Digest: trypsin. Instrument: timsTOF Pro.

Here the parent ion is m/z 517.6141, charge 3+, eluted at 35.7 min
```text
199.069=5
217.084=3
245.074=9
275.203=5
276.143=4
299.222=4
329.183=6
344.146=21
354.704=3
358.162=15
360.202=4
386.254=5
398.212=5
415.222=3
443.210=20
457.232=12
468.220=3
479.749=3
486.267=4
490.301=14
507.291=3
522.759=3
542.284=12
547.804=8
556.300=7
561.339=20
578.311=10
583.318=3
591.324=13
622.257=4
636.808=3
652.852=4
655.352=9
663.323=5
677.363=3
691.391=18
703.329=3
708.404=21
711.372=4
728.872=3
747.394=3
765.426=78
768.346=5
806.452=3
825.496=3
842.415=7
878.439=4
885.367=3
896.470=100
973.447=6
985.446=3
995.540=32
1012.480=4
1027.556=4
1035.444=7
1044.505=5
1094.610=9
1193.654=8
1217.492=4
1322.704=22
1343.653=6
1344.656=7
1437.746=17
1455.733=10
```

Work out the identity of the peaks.
275.203: y2 +KK | 490.301: y4 +SQ | 561.339: y5 +A | 708.404: y6 +F | 354.704: y6++ | 765.426: y7 +G | 896.470: y8 +M | 995.540: y9 +V | 1094.610: y10 +V | 547.804: y10++ | 1322.704: y12 +EV | 1437.746: y13 +D | 358.162: b3 +LDE | 457.232: b4 +V | 556.300: b5 +V | 691.391: y6-NH3 | 652.852: y12-H2O++ | 344.146: int. DEV

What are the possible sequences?
1. LDEVVVMGFASQKK (confident, 99%)

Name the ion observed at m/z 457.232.
m/z 457.232 is due to b4, that is, the first 4 residues (LDEV), charge 1+.